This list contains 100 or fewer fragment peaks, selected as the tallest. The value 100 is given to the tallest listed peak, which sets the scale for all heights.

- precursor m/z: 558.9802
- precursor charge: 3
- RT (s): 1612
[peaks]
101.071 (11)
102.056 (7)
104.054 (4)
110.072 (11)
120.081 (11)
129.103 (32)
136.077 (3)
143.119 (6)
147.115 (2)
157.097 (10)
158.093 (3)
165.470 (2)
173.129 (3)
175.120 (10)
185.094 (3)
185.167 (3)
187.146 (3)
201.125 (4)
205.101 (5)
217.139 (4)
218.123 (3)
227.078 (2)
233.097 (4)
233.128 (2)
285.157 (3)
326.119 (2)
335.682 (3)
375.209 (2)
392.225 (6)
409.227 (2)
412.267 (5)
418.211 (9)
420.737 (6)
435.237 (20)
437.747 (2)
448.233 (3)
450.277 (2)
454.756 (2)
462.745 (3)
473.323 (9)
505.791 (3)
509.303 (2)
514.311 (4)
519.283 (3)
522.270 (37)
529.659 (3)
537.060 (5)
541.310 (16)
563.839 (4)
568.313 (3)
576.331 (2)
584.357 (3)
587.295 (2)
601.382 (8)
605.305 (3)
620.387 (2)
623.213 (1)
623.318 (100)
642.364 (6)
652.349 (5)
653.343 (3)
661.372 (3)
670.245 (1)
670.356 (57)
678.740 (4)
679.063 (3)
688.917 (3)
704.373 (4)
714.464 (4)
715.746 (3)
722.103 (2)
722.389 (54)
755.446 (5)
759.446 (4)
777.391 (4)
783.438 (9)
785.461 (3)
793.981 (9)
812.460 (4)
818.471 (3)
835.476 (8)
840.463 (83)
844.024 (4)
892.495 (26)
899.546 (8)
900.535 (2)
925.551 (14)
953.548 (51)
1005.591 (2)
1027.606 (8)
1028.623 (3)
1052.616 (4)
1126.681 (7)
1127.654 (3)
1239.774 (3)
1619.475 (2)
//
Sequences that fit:
1. RLAAEELGLVTSPYR | 0.99
Modified residues: none | Elemental formula: C74H123N21O23 | Precursor mass error: +5.2 ppm | Explained intensity: 67% | Bonds covered: 10 of 14 | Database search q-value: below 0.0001 | Measured neutral mass: 1673.919 Da
Fragment annotation: 623.318 = y5, 840.463 = b8, 670.356 = b6, 722.389 = y6, 953.548 = b9, 522.270 = y4, 892.495 = y8, 435.237 = y3, 541.310 = b5, 925.551 = a9, 175.120 = y1, 783.438 = b7, 418.211 = y3-NH3, 835.476 = y7, 102.056 = immonium E, 420.737 = b8(2+), 642.364 = a6, 392.225 = b7(2+), 412.267 = b4, 652.349 = b6-H2O, 755.446 = a7, 704.373 = y6-H2O, 201.125 = int. VT, 1052.616 = b10, 173.129 = int. VT-CO, 335.682 = b6(2+), 605.305 = y5-H2O, 218.123 = y3(2+), 158.093 = y1-NH3, 136.077 = immonium Y, 185.094 = int. SP, 437.747 = y8-H2O(2+), 1005.591 = y9
Probable co-eluting peptide: GVQTMIEGPGHVPLHLVQGQIQGIKR (5+), giving 157.097 = b2, 285.157 = b3, 473.323 = y4, 601.382 = y5, 714.464 = y6, 899.546 = y8, 1027.606 = y9, 1126.681 = y10

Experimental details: Experimental condition: material: cells; genotype: wild type; treatment: electron donor: ethanol; dose: 20 mM; medium: sulfate basal medium with cobalt and vitamin B12; time: mid-exponential phase. Enzyme: trypsin. The mass spectrometer used was Orbitrap Exploris 480, with HCD as the fragmentation method.